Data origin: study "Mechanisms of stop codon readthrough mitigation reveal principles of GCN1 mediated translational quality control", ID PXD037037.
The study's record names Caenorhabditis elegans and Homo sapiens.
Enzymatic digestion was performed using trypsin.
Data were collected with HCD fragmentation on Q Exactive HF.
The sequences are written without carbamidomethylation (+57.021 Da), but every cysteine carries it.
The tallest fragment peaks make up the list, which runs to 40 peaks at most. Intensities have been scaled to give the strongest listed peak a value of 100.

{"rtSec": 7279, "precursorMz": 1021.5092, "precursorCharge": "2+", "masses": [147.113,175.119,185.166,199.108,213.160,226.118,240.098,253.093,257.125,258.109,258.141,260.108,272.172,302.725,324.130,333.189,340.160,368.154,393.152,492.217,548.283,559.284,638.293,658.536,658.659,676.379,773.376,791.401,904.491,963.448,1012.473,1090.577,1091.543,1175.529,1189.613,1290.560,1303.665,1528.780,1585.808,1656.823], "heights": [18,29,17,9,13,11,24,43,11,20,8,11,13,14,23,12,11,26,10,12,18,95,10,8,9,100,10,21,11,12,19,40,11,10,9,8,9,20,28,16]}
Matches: {"EQQAGPQNVWIDPFERK": "near certain, 99%"}
Molecular formula: C91H136N26O28
Theoretical neutral mass: 2041.0017 Da
Matched intensity: 47%
Bonds covered: 11 of 16
Protein: Small integral membrane protein 26 (CELE_T09A5.15, Q7YTK7)
Protein positions: 76-92
Protein's organism: Caenorhabditis elegans
Precursor neutral mass: 2041.004 Da
Order not fixed by the main ion series: E1-Q2, P6-Q7, P13-R16
What each peak is: y1 147.113 | int. PQ 226.118 | b2-H2O 240.098 | int. QQ 257.125 | b2 258.109 | int. PQN 340.160 | b3-H2O 368.154 | y5 676.379 | y6 791.401 | y7 904.491 | y8 1090.577 | y9 1189.613 | y10 1303.665 | y12 1528.780 | y13 1585.808 | y14 1656.823